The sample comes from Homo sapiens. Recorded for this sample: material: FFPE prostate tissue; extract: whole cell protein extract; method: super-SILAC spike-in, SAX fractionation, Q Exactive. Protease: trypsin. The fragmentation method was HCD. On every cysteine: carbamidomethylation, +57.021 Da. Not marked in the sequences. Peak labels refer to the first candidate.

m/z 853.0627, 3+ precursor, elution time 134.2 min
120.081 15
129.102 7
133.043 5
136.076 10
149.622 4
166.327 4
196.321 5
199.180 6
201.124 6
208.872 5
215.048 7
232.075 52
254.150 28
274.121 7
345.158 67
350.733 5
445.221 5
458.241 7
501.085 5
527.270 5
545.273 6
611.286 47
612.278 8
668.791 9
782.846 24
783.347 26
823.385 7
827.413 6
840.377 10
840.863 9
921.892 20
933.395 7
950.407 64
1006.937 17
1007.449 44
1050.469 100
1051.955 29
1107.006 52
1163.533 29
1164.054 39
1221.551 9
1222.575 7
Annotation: 1221.55 (y10); 611.29 (y10^2); 668.79 (y11^2 +N[Deamidated]); 782.85 (y13^2 +VE); 840.38 (y14^2 +D); 921.89 (y15^2 +Y); 950.41 (y16^2 +G); 1006.94 (y17^2 +L); 1050.47 (y18^2 +S); 1107.01 (y19^2 +I); 1163.53 (y20^2 +L); 232.08 (b2 +AC); 345.16 (b3 +L); 458.24 (b4 +I); 545.27 (b5 +S); 933.40 (y8-NH3); 527.27 (b5-H2O); 201.12 (internal IS); 274.12 (internal CL); 120.08 (Imm-F); 133.04 (Imm-C(cam)); 136.08 (Imm-Y); 783.35 (y13^2 13C)
Sequences that fit:
* ACLISLGYDVEN[Deamidated]DRQGEAEFNR (85%)
Modifications: deamidation on N12
Chemical formula: C107H165N31O40S
Monoisotopic mass: 2556.1551 Da
Precursor error: +4.4 ppm
From protein: Alpha-actinin-4 (ACTN4, O43707)
Position in protein: 792-813
Species: Homo sapiens